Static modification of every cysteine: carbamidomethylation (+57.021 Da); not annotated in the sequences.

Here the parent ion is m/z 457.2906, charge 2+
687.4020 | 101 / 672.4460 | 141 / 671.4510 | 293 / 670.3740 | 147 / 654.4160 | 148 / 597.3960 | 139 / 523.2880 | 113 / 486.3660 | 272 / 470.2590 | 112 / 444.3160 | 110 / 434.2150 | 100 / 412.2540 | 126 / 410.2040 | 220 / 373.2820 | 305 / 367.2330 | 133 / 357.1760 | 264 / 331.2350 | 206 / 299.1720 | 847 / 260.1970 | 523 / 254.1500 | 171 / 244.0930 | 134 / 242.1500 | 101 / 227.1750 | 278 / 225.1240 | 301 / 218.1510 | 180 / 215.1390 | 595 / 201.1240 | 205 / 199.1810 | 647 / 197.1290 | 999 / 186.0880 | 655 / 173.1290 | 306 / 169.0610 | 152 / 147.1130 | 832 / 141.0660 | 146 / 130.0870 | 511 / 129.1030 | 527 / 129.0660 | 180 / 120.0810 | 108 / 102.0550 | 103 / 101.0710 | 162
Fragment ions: 101.0710: immonium Q | 129.1030: y1-H2O | 130.0870: y1-NH3 | 147.1130: y1 | 199.1810: a2 | 201.1240: y2-NH3 | 218.1510: y2 | 227.1750: b2 | 331.2350: y3 | 357.1760: int LQD | 444.3160: y4 | 470.2590: b4 | 670.3740: y6-NH3 | 687.4020: y6
Peptide call: LLQDILAK
Chance of being right: 99%
Alternative assignments: none in contention
Mods: none; Formula: C42H76N10O12; Calculated monoisotopic mass: 912.5644 Da; Precursor mass error: +2.4 ppm; Matched intensity: 37%; Order not shown by the fragments: Q3-D4

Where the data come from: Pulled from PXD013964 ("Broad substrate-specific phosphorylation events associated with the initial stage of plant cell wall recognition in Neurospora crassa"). Derived from Neurospora crassa. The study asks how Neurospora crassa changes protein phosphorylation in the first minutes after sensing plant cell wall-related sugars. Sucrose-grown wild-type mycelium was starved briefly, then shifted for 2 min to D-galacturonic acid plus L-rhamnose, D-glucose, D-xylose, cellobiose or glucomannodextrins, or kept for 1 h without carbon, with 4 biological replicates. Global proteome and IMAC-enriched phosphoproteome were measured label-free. Sample conditions: strain: FGSC 2489; genotype: wild type; medium: Vogel's salts, pre-grown on 2% sucrose; treatment: D-galacturonic acid + L-rhamnose; dose: 1 mM each; time: 2 minute. Protein cleavage by trypsin. Analysis was carried out on Q Exactive.